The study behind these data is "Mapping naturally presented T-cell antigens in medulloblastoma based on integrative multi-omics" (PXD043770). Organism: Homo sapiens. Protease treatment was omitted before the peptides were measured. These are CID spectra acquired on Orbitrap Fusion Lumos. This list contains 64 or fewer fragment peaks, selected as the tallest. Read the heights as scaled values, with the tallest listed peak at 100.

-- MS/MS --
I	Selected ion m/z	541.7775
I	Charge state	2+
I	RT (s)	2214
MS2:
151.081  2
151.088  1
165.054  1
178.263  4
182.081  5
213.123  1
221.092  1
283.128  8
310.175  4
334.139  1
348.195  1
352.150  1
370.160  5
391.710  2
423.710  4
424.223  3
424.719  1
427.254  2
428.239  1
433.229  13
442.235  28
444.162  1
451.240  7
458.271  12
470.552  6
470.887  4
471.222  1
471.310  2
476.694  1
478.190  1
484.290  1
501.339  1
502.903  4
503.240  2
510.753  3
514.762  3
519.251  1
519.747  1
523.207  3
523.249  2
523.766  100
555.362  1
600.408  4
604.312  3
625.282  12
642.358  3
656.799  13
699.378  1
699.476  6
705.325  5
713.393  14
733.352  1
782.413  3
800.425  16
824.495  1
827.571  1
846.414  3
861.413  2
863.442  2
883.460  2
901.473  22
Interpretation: RLSTPSASTY
Confidence: high, 99%
Chemical formula: C46H75N13O17
Explained intensity: 38%
Cleavages seen: 5 of 9
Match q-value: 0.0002
Precursor neutral mass: 1081.540 Da
Order taken from the database: R1-T4, P5-S6
Peak assignments:
* 442.24 = b9-H2O²⁺
* 901.47 = b9
* 800.43 = b8
* 713.39 = b7
* 458.27 = b4
* 625.28 = y6
* 283.13 = y2
* 451.24 = b9²⁺
* 370.16 = y3
* 182.08 = y1
* 642.36 = b6
* 782.41 = b8-H2O
* 391.71 = b8-H2O²⁺
* 883.46 = b9-H2O
* 352.15 = y3-H2O
* 348.20 = b7-H2O²⁺